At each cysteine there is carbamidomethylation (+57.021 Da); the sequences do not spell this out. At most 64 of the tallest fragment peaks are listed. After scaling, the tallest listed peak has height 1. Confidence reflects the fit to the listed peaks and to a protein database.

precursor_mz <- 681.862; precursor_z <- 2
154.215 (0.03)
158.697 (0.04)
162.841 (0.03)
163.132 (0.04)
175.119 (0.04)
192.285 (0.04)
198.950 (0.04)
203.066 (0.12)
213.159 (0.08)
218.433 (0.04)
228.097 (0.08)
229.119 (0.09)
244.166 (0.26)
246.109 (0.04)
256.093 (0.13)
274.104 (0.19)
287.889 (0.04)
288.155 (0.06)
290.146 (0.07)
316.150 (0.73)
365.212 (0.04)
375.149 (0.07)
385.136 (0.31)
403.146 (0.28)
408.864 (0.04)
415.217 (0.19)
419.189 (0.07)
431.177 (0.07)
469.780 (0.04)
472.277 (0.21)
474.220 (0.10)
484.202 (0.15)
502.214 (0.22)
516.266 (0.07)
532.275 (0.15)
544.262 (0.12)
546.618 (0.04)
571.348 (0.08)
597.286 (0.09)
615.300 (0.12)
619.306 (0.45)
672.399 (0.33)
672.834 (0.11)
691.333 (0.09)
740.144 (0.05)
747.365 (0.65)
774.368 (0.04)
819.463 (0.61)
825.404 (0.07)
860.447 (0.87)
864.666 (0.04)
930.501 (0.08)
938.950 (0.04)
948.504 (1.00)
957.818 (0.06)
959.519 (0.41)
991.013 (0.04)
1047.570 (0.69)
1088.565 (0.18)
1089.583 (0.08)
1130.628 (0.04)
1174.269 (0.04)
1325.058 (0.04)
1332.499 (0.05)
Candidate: SDIVEFTVK(succ)PK [high, 85%]
PTMs: succinylation on K9
Chemical formula: C62H99N13O21
Theoretical neutral mass: 1361.7078 Da
Matched intensity: 45%
Source protein: Flavohemoprotein (YHB1, P39676)
Position in protein: 162-172
Organism: Saccharomyces cerevisiae
Termini: one end was not made by the enzyme
Residues whose order the peaks leave open: S1-D2, P10-K11
Explained peaks:
203.066 → b2
213.159 → internal-IV
229.119 → internal-DI
244.166 → y2
288.155 → a3
316.150 → b3
415.217 → b4
472.277 → y3
516.266 → a5
544.262 → b5
571.348 → y4
672.399 → y5
691.333 → b6
774.368 → b7-H2O
819.463 → y6
930.501 → y7-H2O
948.504 → y7
1047.570 → y8

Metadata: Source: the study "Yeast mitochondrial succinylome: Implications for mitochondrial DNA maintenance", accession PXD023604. Taxon: Saccharomyces cerevisiae. The study maps lysine succinylation of proteins in purified mitochondria of Saccharomyces cerevisiae. Mitoplasts from wild type and an LSC1 deletion strain (succinyl-CoA ligase subunit) were analysed in biological triplicates, with anti-succinyllysine enrichment and a protein background aliquot. Experimental condition: material: mitochondria (mitoplasts); genotype: wild type; extract: anti-succinyllysine enrichment. Protease for the digest: trypsin. Acquisition: HCD on LTQ Orbitrap Elite.